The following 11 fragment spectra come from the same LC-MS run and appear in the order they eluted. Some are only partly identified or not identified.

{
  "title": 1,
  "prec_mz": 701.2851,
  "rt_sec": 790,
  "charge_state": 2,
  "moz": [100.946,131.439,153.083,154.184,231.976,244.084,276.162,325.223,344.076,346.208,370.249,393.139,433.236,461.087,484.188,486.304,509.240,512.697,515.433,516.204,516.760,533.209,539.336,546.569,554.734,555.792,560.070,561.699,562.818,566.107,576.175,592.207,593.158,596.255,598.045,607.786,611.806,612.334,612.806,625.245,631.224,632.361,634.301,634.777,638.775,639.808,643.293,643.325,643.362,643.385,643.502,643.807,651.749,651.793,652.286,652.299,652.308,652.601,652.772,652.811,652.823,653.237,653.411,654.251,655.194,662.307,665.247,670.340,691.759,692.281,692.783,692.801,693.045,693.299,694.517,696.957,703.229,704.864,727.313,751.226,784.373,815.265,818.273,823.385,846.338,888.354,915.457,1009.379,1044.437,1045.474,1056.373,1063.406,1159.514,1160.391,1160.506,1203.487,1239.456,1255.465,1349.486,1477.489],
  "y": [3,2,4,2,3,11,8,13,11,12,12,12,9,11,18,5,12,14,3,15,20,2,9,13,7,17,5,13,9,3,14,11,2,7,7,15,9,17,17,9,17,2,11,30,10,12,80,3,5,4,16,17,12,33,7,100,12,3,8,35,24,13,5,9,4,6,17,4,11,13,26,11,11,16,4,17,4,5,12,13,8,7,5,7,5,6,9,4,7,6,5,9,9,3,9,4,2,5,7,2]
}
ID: KLSS[+79.9663]ETY[+79.9663]SQAK
Confidence: uncertain, 45%
Other contenders: KLS[+79.9663]SETY[+79.9663]SQAK - outside chance, 20%; KLSSET[+79.9663]Y[+79.9663]SQAK - outside chance, 10%
Measured neutral mass: 1400.556 Da
What each peak is for the leading candidate: precursor-H3PO4++ = 652.299; precursor-NH3++ = 692.783; precursor-H2O++ = 692.281; y3+ = 346.208; y4+ = 433.236; y7-H2O+ = 888.354; b8+ = 1056.373; b10+ = 1255.465; y9+ = 1160.391

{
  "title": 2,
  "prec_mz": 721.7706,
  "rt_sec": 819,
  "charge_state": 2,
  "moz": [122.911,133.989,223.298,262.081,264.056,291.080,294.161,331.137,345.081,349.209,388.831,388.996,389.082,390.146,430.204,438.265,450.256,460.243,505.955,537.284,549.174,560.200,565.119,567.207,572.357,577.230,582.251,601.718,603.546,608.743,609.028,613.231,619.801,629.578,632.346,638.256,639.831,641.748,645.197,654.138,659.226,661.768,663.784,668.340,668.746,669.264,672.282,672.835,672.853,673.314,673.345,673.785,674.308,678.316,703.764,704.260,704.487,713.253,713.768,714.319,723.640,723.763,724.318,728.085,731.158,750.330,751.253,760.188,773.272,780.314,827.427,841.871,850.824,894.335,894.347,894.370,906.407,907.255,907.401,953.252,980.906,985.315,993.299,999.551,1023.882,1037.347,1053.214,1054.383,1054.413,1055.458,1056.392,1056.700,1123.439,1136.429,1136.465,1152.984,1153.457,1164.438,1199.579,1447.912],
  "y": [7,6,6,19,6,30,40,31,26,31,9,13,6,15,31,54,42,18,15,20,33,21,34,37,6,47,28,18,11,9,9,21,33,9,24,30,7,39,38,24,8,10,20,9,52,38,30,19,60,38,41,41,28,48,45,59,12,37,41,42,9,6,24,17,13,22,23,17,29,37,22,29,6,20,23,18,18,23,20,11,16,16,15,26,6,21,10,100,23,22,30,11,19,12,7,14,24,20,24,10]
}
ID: C[+57.0215]EVC[+57.0215]NY[+79.9663]STTTK
Confidence: secure, 99%
Precursor mass error: +0.8 ppm; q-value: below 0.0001; Measured neutral mass: 1441.527 Da
What each peak is: y8+ = 1054.383; y9++ = 577.230; y4+ = 450.256; y10++ = 641.748; y6+ = 780.314; precursor-NH3++ = 713.253; b4+ = 549.174; y3+ = 349.209; y9+ = 1153.457; y8-NH3+ = 1037.347; y5+ = 537.284; a2+ = 262.081; y7+ = 894.370; b7+ = 993.299; y9-NH3+ = 1136.429

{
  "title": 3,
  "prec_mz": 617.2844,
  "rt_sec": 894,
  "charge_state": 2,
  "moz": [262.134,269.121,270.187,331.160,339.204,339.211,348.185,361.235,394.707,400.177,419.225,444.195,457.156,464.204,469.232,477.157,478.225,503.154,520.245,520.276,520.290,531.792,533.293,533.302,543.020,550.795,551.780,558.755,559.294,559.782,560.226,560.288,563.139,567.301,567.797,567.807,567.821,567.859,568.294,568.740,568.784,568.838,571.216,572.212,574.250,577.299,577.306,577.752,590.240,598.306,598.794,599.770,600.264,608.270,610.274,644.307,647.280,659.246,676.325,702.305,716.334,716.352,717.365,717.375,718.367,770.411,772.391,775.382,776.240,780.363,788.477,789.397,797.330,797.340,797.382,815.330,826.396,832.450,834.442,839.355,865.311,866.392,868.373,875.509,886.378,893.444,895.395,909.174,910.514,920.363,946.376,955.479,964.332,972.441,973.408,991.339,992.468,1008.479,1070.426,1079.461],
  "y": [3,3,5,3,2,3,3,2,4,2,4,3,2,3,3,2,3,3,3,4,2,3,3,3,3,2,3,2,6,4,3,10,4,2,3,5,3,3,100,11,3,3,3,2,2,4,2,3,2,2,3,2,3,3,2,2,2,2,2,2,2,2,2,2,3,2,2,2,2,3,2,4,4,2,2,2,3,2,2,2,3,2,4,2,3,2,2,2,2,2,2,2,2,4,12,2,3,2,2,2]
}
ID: RLS[+79.9663]YNTASNK
Confidence: uncertain, 60%
Other contenders: RLSY[+79.9663]NTASNK - outside chance, 35%
Measured neutral mass: 1232.554 Da
What each peak is for the leading candidate: precursor-H3PO4++ = 568.294; b8+ = 973.408; y5+ = 520.276; y4+ = 419.225; b7-H3PO4++ = 394.707; b7-H2O+ = 868.373; b6-H2O+ = 797.330; y7-NH3+ = 780.363; b4+ = 600.264; precursor-H2O++ = 608.270; b7+ = 886.378; y3-NH3+ = 331.160; b3-H3PO4+ = 339.211; y3+ = 348.185; b6-H3PO4+ = 717.365; y8-H2O+ = 946.376; b9-NH3+ = 1070.426; y8-H3PO4+ = 866.392; b6+ = 815.330; y7+ = 797.382

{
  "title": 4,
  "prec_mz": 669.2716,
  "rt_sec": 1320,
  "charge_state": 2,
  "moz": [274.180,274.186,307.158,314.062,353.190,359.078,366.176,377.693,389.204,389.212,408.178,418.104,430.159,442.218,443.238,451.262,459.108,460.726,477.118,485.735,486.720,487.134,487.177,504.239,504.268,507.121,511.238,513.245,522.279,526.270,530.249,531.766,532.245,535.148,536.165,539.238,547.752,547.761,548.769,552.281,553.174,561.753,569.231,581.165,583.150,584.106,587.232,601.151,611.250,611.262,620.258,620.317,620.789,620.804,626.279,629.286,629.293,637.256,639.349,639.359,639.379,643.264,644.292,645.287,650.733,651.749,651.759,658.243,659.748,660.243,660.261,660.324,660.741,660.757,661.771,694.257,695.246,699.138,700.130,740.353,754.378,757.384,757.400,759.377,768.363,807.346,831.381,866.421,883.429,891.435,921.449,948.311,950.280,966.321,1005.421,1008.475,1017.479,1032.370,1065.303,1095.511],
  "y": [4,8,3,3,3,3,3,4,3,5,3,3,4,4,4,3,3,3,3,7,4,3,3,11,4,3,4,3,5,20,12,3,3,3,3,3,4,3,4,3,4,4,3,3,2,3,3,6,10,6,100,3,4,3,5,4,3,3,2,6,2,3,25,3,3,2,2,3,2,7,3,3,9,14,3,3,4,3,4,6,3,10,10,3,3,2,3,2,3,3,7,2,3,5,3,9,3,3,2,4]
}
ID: Y[+79.9663]SSYLNSHMR
Confidence: probable, 95%
Precursor mass error: +1.1 ppm; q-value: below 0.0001; Measured neutral mass: 1336.529 Da
What each peak is: y5+ = 644.292; precursor-NH3++ = 660.757; y4+ = 530.249; y8++ = 504.239; y6+ = 757.384; y6-NH3+ = 740.353; y5-H2O+ = 626.279; y9++ = 547.752; b4+ = 581.165; precursor-H2O++ = 660.261; y9-NH3++ = 539.238; b5+ = 694.257; y7++ = 460.726; b8+ = 1032.370; b3+ = 418.104

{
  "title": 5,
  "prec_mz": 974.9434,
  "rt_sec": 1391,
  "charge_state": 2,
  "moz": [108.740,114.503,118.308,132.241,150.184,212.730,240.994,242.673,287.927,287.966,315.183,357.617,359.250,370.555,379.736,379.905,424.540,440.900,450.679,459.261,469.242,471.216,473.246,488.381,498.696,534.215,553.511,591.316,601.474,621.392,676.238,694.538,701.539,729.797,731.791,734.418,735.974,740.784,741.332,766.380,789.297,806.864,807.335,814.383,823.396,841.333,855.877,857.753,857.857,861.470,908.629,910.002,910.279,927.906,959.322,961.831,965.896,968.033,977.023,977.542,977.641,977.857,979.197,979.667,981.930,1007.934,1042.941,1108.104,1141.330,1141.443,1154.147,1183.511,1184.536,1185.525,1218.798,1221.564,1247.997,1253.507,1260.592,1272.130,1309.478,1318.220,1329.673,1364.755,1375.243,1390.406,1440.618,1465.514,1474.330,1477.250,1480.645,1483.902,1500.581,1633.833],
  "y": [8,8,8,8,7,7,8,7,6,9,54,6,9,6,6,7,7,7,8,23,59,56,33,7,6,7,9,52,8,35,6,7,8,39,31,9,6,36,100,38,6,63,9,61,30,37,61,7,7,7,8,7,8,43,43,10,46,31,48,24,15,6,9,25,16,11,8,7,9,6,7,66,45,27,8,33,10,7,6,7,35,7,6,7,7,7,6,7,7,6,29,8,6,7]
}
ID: APAQTPAEPTPGY[+79.9663]EVGQR
Confidence: uncertain, 60%
Measured neutral mass: 1947.872 Da
What each peak is: y10+ = 1183.511; b5+ = 469.242; b8+ = 766.380; y13+ = 1480.645; y4+ = 459.261

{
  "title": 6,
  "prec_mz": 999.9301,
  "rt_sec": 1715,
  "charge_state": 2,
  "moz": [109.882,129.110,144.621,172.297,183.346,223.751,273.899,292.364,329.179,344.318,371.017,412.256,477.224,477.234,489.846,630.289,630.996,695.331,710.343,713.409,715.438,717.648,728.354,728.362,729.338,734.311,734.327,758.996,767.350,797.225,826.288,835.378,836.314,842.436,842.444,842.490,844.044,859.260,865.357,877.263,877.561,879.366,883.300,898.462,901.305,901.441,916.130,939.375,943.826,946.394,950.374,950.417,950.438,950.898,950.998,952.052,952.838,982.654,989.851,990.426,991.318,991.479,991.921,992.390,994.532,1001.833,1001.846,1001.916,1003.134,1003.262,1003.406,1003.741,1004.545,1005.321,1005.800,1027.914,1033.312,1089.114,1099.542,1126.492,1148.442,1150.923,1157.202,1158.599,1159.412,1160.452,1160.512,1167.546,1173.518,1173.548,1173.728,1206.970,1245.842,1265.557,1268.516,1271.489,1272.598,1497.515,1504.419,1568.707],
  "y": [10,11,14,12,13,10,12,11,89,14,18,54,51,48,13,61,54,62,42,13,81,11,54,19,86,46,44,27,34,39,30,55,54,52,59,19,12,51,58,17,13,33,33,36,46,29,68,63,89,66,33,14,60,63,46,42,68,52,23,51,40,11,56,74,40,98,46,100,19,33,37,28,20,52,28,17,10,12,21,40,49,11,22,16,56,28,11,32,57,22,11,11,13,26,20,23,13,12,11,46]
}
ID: GALSENGVIGEAS[+79.9663]PC[+57.0215]GSEGK
Confidence: probable, 90%
Precursor mass error: +2.7 ppm; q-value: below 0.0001; Measured neutral mass: 1997.846 Da
What each peak is: b4+ = 329.179; y12-H3PO4+ = 1173.518; b8+ = 728.354; y5+ = 477.234; y8+ = 901.305; b17-H3PO4+ = 1568.707; y7+ = 734.311; b8-H2O+ = 710.343; y10-H3PO4+ = 1003.406; b10+ = 898.462; y8-H2O+ = 883.300; y17++ = 879.366; b13-H3PO4+ = 1167.546; b13+ = 1265.557; y12+ = 1271.489; y13-H3PO4+ = 1272.598

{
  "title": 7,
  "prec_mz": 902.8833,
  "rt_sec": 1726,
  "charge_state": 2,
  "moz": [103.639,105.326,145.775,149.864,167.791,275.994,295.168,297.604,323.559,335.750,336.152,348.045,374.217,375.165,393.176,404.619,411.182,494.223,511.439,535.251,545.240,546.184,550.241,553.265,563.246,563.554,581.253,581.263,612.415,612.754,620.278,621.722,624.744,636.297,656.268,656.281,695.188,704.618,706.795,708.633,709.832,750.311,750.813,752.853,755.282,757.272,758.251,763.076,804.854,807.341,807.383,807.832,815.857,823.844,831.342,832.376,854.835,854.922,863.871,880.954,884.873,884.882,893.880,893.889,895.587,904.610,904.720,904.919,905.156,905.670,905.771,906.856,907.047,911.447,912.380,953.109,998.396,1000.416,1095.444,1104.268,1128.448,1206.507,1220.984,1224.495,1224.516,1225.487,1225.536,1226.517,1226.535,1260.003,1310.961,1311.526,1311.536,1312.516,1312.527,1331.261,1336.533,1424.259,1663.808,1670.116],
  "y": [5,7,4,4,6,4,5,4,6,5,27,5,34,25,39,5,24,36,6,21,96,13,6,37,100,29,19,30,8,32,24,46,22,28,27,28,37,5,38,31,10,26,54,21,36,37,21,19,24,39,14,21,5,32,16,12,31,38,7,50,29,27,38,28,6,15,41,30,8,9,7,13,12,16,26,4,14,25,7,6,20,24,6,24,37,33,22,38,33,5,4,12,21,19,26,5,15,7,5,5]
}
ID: TGFSTSPESPY[+79.9663]THWK
Confidence: probable, 90%
Precursor mass error: +0.8 ppm; Measured neutral mass: 1803.752 Da
What each peak is: b6-H2O+ = 563.246; b8+ = 807.341; b4+ = 393.176; y11++ = 706.795; precursor-H2O++ = 893.880; b5+ = 494.223; y9++ = 612.754; y13++ = 823.844; internal FST = 336.152; y10++ = 656.268; y12++ = 750.311; b4-H2O+ = 375.165; y10+ = 1311.536; b6+ = 581.253

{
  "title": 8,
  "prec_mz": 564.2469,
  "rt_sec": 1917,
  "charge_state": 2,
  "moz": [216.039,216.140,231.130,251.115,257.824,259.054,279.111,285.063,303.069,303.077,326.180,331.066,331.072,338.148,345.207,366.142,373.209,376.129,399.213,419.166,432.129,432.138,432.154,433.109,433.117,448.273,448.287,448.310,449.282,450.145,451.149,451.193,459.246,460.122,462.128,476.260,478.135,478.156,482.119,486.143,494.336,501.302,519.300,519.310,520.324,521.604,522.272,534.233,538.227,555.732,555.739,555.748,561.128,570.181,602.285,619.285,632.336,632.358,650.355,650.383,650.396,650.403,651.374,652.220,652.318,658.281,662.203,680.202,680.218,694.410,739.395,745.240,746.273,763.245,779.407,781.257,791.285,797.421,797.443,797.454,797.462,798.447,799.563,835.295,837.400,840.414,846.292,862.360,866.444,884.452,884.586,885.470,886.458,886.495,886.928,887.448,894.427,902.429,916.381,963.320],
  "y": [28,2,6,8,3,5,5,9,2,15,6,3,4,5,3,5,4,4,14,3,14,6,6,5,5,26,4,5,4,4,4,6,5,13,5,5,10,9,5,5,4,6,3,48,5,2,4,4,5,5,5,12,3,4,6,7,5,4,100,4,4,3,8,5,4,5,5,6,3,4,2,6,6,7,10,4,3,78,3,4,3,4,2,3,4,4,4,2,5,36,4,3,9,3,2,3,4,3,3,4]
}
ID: Y[+79.9663]SFMATVTK
Confidence: secure, 99%
Precursor mass error: +2.0 ppm; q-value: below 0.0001; Measured neutral mass: 1126.479 Da
What each peak is: y6+ = 650.355; y7+ = 797.421; y5+ = 519.310; y8+ = 884.452; a1+ = 216.039; y4+ = 448.273; a2+ = 303.077; y7++ = 399.213; b3-H2O+ = 460.122; y7-H2O+ = 779.407; b3+ = 478.135; b6-H2O+ = 763.245; y5-H2O+ = 501.302; y2-NH3+ = 231.130; b5-H2O+ = 662.203; y6-H2O+ = 632.336; precursor-NH3++ = 555.732; y8-H2O+ = 866.444; a5+ = 652.220; internal ATVT = 373.209; a3+ = 450.145; b2+ = 331.072; b6+ = 781.257; b5+ = 680.218

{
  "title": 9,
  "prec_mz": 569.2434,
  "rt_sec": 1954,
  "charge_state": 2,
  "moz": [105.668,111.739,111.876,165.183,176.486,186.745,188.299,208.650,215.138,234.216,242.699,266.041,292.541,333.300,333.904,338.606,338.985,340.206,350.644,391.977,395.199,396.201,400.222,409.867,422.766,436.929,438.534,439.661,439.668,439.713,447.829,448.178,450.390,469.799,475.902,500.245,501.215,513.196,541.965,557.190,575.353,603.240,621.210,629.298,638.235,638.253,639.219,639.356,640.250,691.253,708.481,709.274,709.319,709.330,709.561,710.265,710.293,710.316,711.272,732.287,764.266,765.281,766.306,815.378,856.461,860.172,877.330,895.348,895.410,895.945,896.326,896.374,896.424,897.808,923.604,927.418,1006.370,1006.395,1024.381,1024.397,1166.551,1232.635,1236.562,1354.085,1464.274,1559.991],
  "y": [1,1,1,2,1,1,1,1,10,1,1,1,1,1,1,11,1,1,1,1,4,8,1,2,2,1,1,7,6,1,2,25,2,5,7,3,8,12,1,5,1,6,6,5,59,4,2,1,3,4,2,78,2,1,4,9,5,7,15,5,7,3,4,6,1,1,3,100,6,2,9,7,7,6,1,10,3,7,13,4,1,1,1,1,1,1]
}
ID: LEWAY[+79.9663]GYR
Confidence: favoured, 80%
Other contenders: LEWAYGY[+79.9663]R - outside chance, 15%
Measured neutral mass: 1136.472 Da
What each peak is for the leading candidate: y6+ = 895.348; y5+ = 709.274; y4+ = 638.235; y6++ = 448.178; a2+ = 215.138; y6-NH3++ = 439.668; y4-NH3+ = 621.210; y7+ = 1024.397; y3+ = 395.199; b4+ = 500.245; y7-H2O+ = 1006.370

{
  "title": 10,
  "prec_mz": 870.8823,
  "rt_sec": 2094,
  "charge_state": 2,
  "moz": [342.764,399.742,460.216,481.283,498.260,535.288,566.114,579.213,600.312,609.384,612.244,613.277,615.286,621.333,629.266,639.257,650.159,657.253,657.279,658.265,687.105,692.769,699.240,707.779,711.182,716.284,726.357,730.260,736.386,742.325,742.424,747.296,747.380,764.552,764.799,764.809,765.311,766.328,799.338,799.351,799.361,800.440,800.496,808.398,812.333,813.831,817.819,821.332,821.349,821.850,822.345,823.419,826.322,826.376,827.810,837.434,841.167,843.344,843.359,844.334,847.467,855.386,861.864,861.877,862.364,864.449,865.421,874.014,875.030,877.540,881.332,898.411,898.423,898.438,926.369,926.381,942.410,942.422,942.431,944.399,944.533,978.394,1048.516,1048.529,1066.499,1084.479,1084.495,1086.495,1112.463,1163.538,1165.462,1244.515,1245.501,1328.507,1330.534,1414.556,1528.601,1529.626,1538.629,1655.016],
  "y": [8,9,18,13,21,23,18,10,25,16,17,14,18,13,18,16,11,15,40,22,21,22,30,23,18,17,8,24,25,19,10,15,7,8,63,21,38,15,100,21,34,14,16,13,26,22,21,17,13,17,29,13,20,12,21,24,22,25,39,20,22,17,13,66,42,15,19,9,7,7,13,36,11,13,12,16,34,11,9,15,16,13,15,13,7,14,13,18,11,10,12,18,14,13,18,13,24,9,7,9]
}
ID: VLNSY[+79.9663]WVGEDSTYK
Confidence: secure, 99%
Precursor mass error: +3.3 ppm; Measured neutral mass: 1739.750 Da
What each peak is: precursor-H2O++ = 861.877; y12++ = 764.799; precursor-NH3++ = 862.364; y8+ = 898.411; b7+ = 942.410; y13++ 13C2 = 822.345; y13-H2O++ = 812.333; b6+ = 843.344; y12+ = 1528.601; y11++ = 707.779; y7+ = 799.351; y4+ = 498.260; b6-NH3+ = 826.322; y6+ = 742.325; b11+ = 1330.534; a5+ = 629.266; y13++ 13C = 821.850; b5-H2O+ = 639.257; b5+ = 657.253; y5+ = 613.277; y9+ = 1084.495; y11+ = 1414.556; y13++ = 821.349; y9-H2O+ = 1066.499

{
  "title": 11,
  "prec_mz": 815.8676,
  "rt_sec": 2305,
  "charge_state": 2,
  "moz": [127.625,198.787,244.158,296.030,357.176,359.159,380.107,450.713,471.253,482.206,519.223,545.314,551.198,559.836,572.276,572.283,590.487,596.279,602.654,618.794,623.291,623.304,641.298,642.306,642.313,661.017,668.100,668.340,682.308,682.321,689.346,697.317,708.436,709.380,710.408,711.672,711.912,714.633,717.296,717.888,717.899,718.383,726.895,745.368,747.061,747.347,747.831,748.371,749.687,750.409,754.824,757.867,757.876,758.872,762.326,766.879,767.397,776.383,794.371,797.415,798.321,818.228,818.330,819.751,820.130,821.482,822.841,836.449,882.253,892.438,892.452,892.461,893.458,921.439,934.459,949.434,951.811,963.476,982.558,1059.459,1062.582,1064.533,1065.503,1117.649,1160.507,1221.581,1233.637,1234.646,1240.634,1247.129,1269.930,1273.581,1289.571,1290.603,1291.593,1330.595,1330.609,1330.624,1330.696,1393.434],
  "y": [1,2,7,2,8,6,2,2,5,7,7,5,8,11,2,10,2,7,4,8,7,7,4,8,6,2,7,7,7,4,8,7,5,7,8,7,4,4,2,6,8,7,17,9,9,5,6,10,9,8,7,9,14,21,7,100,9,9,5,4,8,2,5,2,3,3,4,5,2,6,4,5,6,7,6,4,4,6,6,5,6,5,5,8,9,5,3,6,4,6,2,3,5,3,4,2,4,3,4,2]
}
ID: HYGITS[+79.9663]PISLAS[+79.9663]PK
Confidence: probable, 90%
Precursor mass error: +0.1 ppm; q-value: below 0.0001; Measured neutral mass: 1629.721 Da
What each peak is: precursor-H3PO4++ = 766.879; b5+ = 572.283; y10+ = 1160.507; y4+ = 482.206; y13++ = 747.347; y9+ = 1059.459; b7-H2O+ = 818.330; b12-H3PO4+ = 1289.571; b6-H3PO4+ = 641.298; b8+ = 949.434; y8+ = 892.452; y6+ = 682.321; y12+ = 1330.609; y11+ = 1273.581

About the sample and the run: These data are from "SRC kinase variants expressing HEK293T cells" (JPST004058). Sample: Homo sapiens. The sample: strain: HEK293T; material: cell lysate; extract: TiO2 phosphopeptide enrichment. Proteolysis: trypsin.